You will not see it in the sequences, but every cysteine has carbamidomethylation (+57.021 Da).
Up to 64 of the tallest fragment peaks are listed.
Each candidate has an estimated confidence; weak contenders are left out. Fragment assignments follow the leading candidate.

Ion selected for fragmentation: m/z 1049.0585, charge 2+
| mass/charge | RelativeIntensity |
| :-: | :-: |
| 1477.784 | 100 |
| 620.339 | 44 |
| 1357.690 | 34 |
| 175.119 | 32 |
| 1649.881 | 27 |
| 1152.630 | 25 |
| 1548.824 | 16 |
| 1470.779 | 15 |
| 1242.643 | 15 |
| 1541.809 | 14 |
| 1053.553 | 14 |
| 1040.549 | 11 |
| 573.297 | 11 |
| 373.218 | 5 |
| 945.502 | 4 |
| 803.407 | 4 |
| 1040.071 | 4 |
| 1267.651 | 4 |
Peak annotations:
175.119,y1 +R
573.297,y5
803.407,y7 +MV
1053.553,y9 +HL
1152.630,y10 +V
1267.651,y11 +D
1477.784,y13 +PI
1548.824,y14 +A
1649.881,y15 +T
620.339,b6
945.502,b9 +PID
1040.071,precursor-H2O(2+)
1040.549,precursor-NH3(2+)
Leading candidate: KYGVTAPIDVHLMVSPVDR
Confidence in the match: 0.99
Modifications: none; Calculated monoisotopic mass: 2096.1088 Da; Intensity explained: 78%; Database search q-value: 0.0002; Measured neutral mass: 2096.102 Da; Residues the ladder does not order: K1-V4, P7-I8, H11-L12, M13-V14, S15-D18

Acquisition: Species sampled: Pseudomonas putida KT2440. Experimental condition: strain: PaW85 (KT2440 isogenic); material: whole cells; genotype: wild type; medium: M9 glucose + casamino acids; time: mid-log phase. The peptides result from digestion with trypsin. Instrument | LTQ Orbitrap XL.